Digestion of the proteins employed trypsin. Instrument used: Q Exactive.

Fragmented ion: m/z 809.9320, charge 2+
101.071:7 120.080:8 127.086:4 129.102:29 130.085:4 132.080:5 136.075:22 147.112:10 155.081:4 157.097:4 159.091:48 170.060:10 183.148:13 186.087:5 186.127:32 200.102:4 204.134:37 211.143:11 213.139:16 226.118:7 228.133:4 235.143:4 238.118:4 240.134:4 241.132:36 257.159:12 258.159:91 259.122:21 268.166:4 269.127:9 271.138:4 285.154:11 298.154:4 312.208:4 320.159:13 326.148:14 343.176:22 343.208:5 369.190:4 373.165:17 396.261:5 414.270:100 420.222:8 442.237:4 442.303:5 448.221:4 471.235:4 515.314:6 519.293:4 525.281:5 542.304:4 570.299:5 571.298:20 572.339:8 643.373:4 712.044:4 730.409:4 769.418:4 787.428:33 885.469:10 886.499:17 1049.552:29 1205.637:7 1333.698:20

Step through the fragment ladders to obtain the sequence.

The precursor ion at m/z 809.9320 carries charge 2+, so its neutral mass is 1617.849 Da.

y series (read from the C-terminus; start 19.018, water plus a proton):
y1 147.112: +128.094 = K
y2 204.134: +57.022 = G
y4 414.270: +210.136 = a gap consistent with L/I + P
y5 515.314: +101.044 = T
y6 572.339: +57.025 = G
y7 643.373: +71.034 = A
y8 730.409: +87.036 = S
y9 787.428: +57.019 = G
y10 886.499: +99.071 = V
y11 1049.552: +163.053 = Y
y? 1205.637: +156.085 = a gap consistent with R, or G + V
y? 1333.698: +128.061 = a gap consistent with Q, or A + G
Last y -> MH+ (whole peptide): 285.16 = a gap consistent with E + R, or V + W

b series, read from the N-terminus, starting from a proton (1.007):
b? 343.176: +342.169 = a gap consistent with R + W
b? 471.235: +128.059 = a gap consistent with Q, or A + G
b? 570.299: +99.064 = V

Joining the ladders at b 343.176 and y 1333.698: 57.01 = G
Joining the ladders at b 343.176 and y 1205.637: 71.05 = A
Joining the ladders at b 471.235 and y 1205.637: 57.01 = G

These steps get as far as <gap 285.16>GAGVYVGSAGT<gap 210.136>GK, leaving the gaps open.

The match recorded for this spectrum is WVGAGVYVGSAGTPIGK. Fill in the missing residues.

The gap of 285.16 is WV, calculated 285.148.
The gap of 210.136 is PI, calculated 210.137.
Calculated mass 1617.851 Da; observed 1617.849 Da.

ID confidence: very high, 99%
Interpreted peaks: 147.11 [y1+], 204.13 [y2+], 414.27 [y4+], 515.31 [y5+], 572.34 [y6+], 643.37 [y7+], 730.41 [y8+], 787.43 [y9+], 886.50 [y10+], 1049.55 [y11+], 525.28 [y11++], 1205.64 [y13+], 1333.70 [y15+], 343.18 [b3+], 471.24 [b5+], 570.30 [b6+], 129.10 [y1-H2O+], 130.09 [y1-NH3+], 396.26 [y4-H2O+], 769.42 [y9-H2O+], 258.16 [a2+], 542.30 [a6+], 157.10 [int. VG], 183.15 [int. PI-CO], 186.09 [int. GAG], 211.14 [int. PI], 228.13 [int. VGA], 268.17 [int. PIG], 285.15 [int. VGAG], 320.16 [int. GVY], 136.08 [Imm-Y], 159.09 [Imm-W]